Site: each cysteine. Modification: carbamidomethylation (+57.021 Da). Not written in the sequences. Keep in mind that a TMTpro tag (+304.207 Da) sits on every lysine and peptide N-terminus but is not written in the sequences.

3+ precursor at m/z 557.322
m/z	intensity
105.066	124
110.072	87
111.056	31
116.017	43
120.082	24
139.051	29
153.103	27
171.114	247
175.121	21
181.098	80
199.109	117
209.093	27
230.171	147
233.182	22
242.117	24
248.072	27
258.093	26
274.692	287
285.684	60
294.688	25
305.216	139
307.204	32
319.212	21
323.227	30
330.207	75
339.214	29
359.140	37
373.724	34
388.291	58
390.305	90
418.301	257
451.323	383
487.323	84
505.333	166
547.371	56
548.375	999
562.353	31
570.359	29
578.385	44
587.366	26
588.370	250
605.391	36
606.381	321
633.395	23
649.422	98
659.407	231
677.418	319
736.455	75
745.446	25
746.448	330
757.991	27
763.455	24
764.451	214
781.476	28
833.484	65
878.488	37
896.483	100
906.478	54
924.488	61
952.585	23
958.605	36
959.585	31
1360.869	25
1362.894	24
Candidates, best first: {"LSTASCPTPK": "99%"}
Modifications: only the fixed ones
Calculated monoisotopic mass: 1668.9366 Da
Intensity explained: 77%
Bonds covered: 9 of 9
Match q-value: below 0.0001
Species: Mus musculus
Order taken from the database: none
Peaks accounted for:
548.375 y2
451.323 y1
746.448 b5-H2O
606.381 b3
677.418 b4
274.692 y2^2
418.301 b1
588.370 b3-H2O
171.114 internal-PT-CO
659.407 b4-H2O
764.451 b5
505.333 b2
305.216 whole tag
199.109 internal-PT
896.483 a6
649.422 y3
390.305 a1
487.323 b2-H2O
181.098 internal-PT-H2O
736.455 a5
924.488 b6
906.478 b6-H2O
578.385 a3
359.140 internal-CPT
248.072 internal-SC
258.093 internal-CP

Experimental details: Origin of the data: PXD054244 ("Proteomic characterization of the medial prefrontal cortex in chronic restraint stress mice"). Derived from Mus musculus. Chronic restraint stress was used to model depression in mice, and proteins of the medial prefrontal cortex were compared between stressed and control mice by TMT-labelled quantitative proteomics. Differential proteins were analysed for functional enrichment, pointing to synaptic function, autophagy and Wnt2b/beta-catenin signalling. Experimental condition: material: medial prefrontal cortex. Digested with trypsin. The instrument in this experiment was Orbitrap Fusion Lumos.